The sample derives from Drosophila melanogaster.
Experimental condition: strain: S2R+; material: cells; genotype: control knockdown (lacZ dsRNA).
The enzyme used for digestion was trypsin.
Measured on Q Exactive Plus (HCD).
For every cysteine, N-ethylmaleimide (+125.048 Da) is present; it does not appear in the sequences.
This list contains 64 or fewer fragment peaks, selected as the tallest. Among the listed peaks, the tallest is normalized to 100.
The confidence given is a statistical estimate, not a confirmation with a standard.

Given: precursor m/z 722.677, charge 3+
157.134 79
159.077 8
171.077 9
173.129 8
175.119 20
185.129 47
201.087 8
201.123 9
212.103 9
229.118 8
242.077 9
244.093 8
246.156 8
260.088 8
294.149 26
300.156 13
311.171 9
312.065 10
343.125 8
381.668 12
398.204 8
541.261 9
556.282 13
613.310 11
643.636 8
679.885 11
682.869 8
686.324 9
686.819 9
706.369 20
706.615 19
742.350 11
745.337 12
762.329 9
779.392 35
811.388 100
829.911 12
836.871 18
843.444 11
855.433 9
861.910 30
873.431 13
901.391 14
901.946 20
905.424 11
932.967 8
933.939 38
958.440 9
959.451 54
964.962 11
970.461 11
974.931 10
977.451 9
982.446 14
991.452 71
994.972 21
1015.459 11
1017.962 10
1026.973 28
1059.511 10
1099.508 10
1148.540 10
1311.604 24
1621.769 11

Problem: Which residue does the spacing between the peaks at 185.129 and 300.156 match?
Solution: That is a gap of 115.027, so it matches aspartate (D) (residue mass 115.027).

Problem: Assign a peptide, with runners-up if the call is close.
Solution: LADGSTPNVYTGRYDYVM(+15.99)K
ID confidence: near certain, 99%
Lower-ranked matches: none close

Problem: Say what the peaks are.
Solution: 294.149 = y2 +M(+15.99)K; 556.282 = y4 +YV; 1148.540 = y9; 1311.604 = y10 +Y; 1621.769 = y13 +PNV; 811.388 = y13²⁺; 861.910 = y14²⁺ +T; 905.424 = y15²⁺ +S; 933.939 = y16²⁺ +G; 991.452 = y17²⁺ +D; 1026.973 = y18²⁺ +A; 185.129 = b2 +LA; 300.156 = b3 +D; 779.392 = y13-CH4SO²⁺; 829.911 = y14-CH4SO²⁺; 873.431 = y15-CH4SO²⁺; 959.451 = y17-CH4SO²⁺; 982.446 = y17-H2O²⁺; 994.972 = y18-CH4SO²⁺; 1017.962 = y18-H2O²⁺; 157.134 = a2; 159.077 = internal-TG; 212.103 = internal-PN; 242.077 = internal-DGS-H2O; 244.093 = internal-ADG; 260.088 = internal-DGS; 311.171 = internal-PNV